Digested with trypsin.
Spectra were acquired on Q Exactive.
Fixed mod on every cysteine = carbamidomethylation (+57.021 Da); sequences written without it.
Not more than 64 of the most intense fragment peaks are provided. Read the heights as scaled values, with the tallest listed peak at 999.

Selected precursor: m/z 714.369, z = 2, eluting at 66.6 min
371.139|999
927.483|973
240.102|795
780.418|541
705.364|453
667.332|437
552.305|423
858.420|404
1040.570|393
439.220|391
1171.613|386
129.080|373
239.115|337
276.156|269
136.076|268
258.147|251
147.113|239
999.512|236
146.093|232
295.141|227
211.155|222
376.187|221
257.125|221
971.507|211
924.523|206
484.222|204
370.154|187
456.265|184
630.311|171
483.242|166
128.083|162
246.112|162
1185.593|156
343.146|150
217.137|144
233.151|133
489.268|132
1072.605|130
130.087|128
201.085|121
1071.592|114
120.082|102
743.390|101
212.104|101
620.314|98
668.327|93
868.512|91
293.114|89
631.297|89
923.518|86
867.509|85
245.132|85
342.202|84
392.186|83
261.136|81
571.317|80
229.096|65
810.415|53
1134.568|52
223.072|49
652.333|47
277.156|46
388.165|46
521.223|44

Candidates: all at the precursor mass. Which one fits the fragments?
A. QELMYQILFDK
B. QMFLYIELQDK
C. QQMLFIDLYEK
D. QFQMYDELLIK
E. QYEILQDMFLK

Answer: C, QQMLFIDLYEK.

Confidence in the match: high, 99%
Assigned peaks:
y1 147.113
y2 276.156
y3 439.220
y4 552.305
y5 667.332
y6 780.418
y7 927.483
y8 1040.570
y9 1171.613
b2 257.125
b3 388.165
y1-NH3 130.087
y2-H2O 258.147
b2-H2O 239.115
b2-NH3 240.102
b3-H2O 370.154
b3-NH3 371.139
b4-H2O 483.242
b4-NH3 484.222
b5-H2O 630.311
b5-NH3 631.297
b6-H2O 743.390
b7-H2O 858.420
b8-H2O 971.507
b9-H2O 1134.568
p-H2O^2 705.364
ML-CO internal 217.137
ML internal 245.132
LY internal 277.156
YE internal 293.114
IDL internal 342.202
FID internal 376.187
DLYE internal 521.223
imm(F) 120.082
imm(Y) 136.076